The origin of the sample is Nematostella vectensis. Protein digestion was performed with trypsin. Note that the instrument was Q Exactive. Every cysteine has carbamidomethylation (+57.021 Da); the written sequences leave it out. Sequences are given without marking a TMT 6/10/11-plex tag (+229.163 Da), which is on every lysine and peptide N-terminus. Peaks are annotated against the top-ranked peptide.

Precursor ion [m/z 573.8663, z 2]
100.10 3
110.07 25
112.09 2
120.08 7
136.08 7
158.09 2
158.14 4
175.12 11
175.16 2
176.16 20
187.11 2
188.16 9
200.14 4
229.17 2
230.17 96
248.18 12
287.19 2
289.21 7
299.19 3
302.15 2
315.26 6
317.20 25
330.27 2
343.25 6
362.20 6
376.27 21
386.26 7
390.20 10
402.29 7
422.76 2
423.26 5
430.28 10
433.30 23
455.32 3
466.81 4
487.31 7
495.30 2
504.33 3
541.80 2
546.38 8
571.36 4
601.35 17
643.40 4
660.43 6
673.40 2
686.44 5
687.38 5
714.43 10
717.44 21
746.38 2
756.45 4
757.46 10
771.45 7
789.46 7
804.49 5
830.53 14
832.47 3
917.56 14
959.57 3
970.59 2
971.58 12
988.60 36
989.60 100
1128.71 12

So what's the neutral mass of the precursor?
1145.718 Da, the result of (m/z minus 1.00728) times 2.

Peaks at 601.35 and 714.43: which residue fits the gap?
Gap of 113.08 observed, consistent with residue mass 113.08 for leucine or isoleucine (L/I).

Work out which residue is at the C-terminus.
Lysine (K).

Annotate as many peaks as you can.
230.17 (intact tag), 289.21 (a1), 317.20 (b1), 376.27 (y1), 402.29 (a2), 430.28 (b2), 433.30 (y2), 487.31 (b3), 546.38 (y3), 601.35 (b4), 643.40 (y4-NH3), 660.43 (y4), 686.44 (a5), 714.43 (b5), 717.44 (y5), 771.45 (b6), 830.53 (y6)

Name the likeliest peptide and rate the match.
1) SLGNIGK	90%
2) SLGNLGK	5%
I/L variants: identical fragment masses.